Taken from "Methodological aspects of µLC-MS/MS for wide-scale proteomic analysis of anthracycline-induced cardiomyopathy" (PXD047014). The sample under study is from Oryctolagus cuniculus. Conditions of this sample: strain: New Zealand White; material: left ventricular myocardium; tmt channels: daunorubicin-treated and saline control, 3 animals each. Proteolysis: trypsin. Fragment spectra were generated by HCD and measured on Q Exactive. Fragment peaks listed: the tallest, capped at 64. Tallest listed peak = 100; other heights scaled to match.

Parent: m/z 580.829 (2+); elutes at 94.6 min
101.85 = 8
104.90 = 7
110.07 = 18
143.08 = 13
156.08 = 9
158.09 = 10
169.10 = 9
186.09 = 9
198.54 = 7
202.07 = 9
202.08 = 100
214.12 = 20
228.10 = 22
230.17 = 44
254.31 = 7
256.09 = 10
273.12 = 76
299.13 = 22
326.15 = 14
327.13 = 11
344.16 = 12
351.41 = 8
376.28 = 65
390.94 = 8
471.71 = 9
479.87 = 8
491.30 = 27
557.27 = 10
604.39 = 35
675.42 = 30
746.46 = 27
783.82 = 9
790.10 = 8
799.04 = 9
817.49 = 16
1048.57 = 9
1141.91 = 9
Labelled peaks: internal AA at 143.08; internal NA-CO at 158.09; internal NA at 186.09; b2 at 202.08; internal AAA at 214.12; intact tag at 230.17; b3-NH3 at 256.09; b3 at 273.12; b4-H2O at 326.15; b4-NH3 at 327.13; b4 at 344.16; y1 at 376.28; y2 at 491.30; b7 at 557.27; y3 at 604.39; y4 at 675.42; y5 at 746.46; y6 at 817.49
Candidate sequences: {"SNAAAAALDK(tmt)": "99%"}
Modified residues: a TMT 6/10/11-plex tag on K10
Calculated mass: 1159.6400 Da
Matched intensity: 73%
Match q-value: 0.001
Neutral mass: 1159.643 Da
Order not shown by the fragments: S1-N2